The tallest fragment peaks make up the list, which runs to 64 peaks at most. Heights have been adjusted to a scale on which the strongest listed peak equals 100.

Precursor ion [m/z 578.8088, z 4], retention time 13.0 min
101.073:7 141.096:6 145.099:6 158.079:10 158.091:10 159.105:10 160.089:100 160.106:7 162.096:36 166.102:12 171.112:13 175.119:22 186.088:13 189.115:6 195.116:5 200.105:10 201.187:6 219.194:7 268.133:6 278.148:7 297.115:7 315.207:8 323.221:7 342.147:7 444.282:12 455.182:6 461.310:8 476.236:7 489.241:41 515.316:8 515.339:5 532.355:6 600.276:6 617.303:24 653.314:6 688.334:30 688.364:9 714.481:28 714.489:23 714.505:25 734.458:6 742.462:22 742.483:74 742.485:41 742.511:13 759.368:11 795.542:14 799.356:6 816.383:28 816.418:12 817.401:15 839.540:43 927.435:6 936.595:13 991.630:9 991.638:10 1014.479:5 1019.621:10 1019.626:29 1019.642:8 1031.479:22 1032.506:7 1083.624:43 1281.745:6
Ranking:
- (itraq8)-RAPLPPM(ox)PTSQGAAQGQER | 0.99
Theoretical neutral mass: 2311.2010 Da
From protein: Cordon-bleu protein-like 1 (Cobll1, Q3UMF0)
Protein positions: 338-356
Organism: Mus musculus
Observed mass: 2311.206 Da
Peaks accounted for: 158.091 -> y1-NH3 | 175.119 -> y1 | 200.105 -> GAA internal | 315.207 -> b3 2+ | 342.147 -> PPM(ox) internal | 461.310 -> b1 | 489.241 -> y4 | 515.316 -> b2-NH3 | 532.355 -> b2 | 600.276 -> y5-NH3 | 617.303 -> y5 | 688.334 -> y6 | 714.489 -> a4 | 742.485 -> b4 | 759.368 -> y7 | 799.356 -> y8-NH3 | 816.383 -> y8 | 839.540 -> b5 | 927.435 -> y9-NH3 | 936.595 -> b6 | 1014.479 -> y10-NH3 | 1019.626 -> b7-CH4SO | 1031.479 -> y10 | 1083.624 -> b7 | 1281.745 -> b9

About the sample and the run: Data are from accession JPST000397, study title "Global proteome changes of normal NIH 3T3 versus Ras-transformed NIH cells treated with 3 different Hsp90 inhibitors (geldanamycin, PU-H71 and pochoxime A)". The sample material stems from Mus musculus. Sample conditions: material: cultured fibroblast cells; time: 24 h treatment; medium: DMEM with 10% fetal bovine serum; mixed in run: normal NIH-3T3 and Ras-transformed NIH-3T3 cells treated with vehicle (DMSO), geldanamycin, PU-H71 or pochoxime A. Protease used: trypsin. The spectra were recorded on TripleTOF 5600.